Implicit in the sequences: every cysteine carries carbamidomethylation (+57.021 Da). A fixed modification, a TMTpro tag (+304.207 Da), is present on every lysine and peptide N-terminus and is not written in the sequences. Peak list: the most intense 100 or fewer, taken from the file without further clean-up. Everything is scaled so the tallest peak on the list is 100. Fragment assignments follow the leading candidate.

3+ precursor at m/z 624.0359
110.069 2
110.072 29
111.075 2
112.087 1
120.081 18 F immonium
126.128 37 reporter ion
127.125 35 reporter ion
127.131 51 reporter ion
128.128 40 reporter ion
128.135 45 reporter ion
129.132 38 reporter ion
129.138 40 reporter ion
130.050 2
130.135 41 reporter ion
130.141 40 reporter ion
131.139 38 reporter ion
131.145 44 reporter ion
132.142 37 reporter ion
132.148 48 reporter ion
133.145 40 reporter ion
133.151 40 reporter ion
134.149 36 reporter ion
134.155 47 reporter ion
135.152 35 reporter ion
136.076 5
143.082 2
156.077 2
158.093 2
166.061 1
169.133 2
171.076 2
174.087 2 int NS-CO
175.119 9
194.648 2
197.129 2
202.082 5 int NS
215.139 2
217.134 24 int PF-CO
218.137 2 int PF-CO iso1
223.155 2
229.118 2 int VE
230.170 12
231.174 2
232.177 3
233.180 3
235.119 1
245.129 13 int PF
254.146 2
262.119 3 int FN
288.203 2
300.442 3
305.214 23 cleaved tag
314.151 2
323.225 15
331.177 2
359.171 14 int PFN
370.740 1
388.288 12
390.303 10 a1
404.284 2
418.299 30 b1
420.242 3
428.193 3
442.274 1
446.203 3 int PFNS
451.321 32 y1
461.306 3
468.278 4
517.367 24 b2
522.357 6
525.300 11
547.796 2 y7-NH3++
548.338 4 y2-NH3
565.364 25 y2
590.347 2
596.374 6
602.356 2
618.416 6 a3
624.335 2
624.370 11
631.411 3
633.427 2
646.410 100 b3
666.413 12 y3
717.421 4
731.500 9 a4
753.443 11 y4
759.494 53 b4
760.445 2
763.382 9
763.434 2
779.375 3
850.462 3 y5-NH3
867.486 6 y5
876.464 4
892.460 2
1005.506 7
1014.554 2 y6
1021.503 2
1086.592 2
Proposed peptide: IVEIPFNSTNK
Certainty: confident
Other possibilities: none close
Chemical formula: C73[13C]14H142N16[15N]4O24
Calculated mass: 1869.0857 Da
Mass error: +0.1 ppm
Explained intensity: 84%
Backbone bonds with an ion: 10 of 10
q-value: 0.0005
From protein: Sodium/potassium-transporting ATPase subunit alpha-1 (ATP1A1, P05023)
Location: 477-487
Measured neutral mass: 1869.086 Da

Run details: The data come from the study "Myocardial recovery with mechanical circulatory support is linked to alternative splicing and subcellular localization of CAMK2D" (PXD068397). Organism(s): Homo sapiens. Peptides were produced with trypsin as the protease. The data come from Q Exactive HF-X. Fragments with a clear isotope pattern were recalculated as singly charged ions.